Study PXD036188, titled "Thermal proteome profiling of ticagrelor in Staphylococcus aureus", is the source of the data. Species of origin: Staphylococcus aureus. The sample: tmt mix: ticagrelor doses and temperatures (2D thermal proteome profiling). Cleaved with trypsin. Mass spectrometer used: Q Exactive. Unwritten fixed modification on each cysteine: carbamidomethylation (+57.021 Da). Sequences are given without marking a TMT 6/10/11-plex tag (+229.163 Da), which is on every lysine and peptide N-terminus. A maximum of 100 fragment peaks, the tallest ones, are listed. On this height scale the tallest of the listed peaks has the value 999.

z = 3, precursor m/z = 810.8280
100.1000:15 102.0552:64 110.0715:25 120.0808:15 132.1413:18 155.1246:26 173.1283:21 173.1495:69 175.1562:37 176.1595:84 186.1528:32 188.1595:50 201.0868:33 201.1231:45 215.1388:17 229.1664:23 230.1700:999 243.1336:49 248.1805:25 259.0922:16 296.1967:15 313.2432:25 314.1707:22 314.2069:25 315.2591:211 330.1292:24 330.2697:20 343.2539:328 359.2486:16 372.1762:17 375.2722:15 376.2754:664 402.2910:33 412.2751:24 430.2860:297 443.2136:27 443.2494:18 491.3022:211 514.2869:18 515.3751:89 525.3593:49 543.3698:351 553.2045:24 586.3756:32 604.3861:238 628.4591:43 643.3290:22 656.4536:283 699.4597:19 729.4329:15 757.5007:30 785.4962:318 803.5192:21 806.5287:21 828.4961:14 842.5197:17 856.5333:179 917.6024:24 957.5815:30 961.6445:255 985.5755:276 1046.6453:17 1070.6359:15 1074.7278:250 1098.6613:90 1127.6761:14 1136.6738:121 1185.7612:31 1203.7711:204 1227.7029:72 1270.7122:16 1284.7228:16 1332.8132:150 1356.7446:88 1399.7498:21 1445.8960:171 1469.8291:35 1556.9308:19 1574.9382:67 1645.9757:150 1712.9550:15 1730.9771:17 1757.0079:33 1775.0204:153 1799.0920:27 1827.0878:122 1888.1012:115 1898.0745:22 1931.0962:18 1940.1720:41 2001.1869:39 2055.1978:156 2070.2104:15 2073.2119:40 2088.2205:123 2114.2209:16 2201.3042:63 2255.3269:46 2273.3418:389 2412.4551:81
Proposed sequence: LSLIEAEIEEIKIDK
Probability correct: 0.99
Alternative assignments: none close
Calculated mass: 2429.4601 Da
Mass error: +0.8 ppm
Bonds covered: 14 of 14
Precursor neutral mass: 2429.462 Da
Residues whose order the peaks leave open: none
Identified fragments: 102.0552: imm(E), 173.1283: int SL-CO, 201.0868: int EA, 201.1231: int SL, 215.1388: int IE-CO, 230.1700: tag ion, 243.1336: int IE, 259.0922: int EE, 296.1967: int SLI-H2O, 314.1707: int IEA, 314.2069: int SLI, 315.2591: a1, 330.1292: int EAE, 343.2539: b1, 359.2486: y1-NH3, 372.1762: int EIE, 376.2754: y1, 402.2910: a2, 412.2751: b2-H2O, 430.2860: b2, 443.2136: int IEAE, 443.2494: int SLIE, 491.3022: y2, 515.3751: a3, 525.3593: b3-H2O, 543.3698: b3, 586.3756: y3-H2O, 604.3861: y3, 628.4591: a4, 656.4536: b4, 699.4597: int IKID, 729.4329: int EEIK, 757.5007: a5, 785.4962: b5, 856.5333: b6, 957.5815: a7, 961.6445: y4, 985.5755: b7, 1074.7278: y5, 1098.6613: b8, 1185.7612: y6-H2O, 1203.7711: y6, 1227.7029: b9, 1332.8132: y7, 1356.7446: b10, 1445.8960: y8, 1469.8291: b11, 1556.9308: y9-H2O, 1574.9382: y9, 1645.9757: y10, 1757.0079: y11-H2O, 1775.0204: y11, 1799.0920: a12, 1827.0878: b12, 1888.1012: y12, 1940.1720: b13, 2001.1869: y13, 2055.1978: b14, 2070.2104: y14-H2O, 2088.2205: y14